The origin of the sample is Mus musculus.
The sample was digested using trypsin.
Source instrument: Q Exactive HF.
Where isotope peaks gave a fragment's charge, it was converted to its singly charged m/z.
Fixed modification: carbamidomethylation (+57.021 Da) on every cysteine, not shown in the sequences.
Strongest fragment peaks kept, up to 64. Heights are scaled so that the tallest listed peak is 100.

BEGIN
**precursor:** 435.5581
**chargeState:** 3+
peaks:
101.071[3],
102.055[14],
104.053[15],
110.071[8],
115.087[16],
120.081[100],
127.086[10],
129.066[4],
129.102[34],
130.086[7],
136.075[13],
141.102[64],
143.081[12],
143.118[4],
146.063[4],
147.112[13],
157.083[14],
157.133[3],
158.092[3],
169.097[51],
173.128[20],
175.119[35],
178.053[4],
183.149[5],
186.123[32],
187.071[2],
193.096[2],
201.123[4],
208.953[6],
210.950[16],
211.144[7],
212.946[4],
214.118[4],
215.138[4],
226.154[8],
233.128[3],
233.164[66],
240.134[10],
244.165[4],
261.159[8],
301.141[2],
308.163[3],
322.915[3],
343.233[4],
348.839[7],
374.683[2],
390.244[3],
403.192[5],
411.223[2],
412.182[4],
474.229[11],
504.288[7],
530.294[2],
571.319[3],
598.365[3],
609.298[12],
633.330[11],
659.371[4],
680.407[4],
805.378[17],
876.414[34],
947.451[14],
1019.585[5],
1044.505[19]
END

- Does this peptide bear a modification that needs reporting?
  Modifications to report: none.

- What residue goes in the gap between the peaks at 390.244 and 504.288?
  The interval measures 114.044 and matches asparagine (N), residue mass 114.043.

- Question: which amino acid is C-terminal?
  It is arginine (R).

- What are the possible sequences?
  FLPAAGDENSKR (99%)

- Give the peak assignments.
  175.119 y1; 390.244 y3; 504.288 y4; 633.330 y5; 374.683 y6(2+); 805.378 y7; 403.192 y7(2+); 876.414 y8; 947.451 y9; 474.229 y9(2+); 1044.505 y10; 348.839 y10(3+); 261.159 b2; 158.092 y1-NH3; 308.163 y5-H2O(2+); 233.164 a2; 101.071 int AG-CO; 115.087 int AA-CO; 129.066 int AG; 141.102 int PA-CO; 143.081 int AA; 169.097 int PA; 183.149 int LP-CO; 211.144 int LP; 240.134 int PAA; 412.182 int PAAGD; 102.055 E immonium; 120.081 F immonium